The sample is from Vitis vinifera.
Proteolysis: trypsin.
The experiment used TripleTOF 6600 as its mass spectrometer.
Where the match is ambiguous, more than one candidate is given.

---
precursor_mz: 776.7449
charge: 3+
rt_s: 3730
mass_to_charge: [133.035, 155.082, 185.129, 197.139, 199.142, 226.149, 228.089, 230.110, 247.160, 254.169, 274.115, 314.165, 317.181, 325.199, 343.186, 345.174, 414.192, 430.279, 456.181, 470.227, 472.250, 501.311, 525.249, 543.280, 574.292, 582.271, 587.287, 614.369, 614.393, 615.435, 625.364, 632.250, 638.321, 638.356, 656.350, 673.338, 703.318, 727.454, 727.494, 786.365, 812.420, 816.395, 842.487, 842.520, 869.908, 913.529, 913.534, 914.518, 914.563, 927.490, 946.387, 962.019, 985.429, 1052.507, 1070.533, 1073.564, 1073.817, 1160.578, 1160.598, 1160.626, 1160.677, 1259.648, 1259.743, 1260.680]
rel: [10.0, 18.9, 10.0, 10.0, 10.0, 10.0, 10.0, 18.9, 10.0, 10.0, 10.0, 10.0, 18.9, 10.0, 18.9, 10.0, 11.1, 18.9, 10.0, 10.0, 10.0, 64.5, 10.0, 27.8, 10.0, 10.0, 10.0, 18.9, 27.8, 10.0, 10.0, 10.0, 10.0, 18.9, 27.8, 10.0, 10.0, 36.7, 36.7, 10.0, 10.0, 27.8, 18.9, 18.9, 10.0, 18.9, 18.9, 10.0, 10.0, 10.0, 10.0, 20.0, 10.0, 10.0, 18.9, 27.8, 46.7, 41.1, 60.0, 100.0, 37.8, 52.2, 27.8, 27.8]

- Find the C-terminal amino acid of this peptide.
  R, arginine.

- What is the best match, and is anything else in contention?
  - TQLEALC(cam)PGVVSC(cam)ADILALAAR: 99%

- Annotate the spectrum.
  155.082 PG internal, 185.129 AL internal, 199.142 VV internal, 230.110 b2, 274.115 LC(cam) internal, 314.165 LEA internal, 317.181 y3, 325.199 b3-H2O, 343.186 b3, 430.279 y4, 472.250 b4, 501.311 y5, 525.249 b5-H2O, 543.280 b5, 614.393 y6, 638.356 b6-H2O, 656.350 b6, 727.494 y7, 816.395 b7, 842.520 y8, 913.534 y9, 1052.507 b10-NH3, 1073.564 y10, 1160.598 y11, 1259.648 y12

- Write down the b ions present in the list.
  b2, b3, b4, b5, b6 and b7.

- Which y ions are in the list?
  y3, y4, y5, y6, y7, y8, y9, y10, y11 and y12.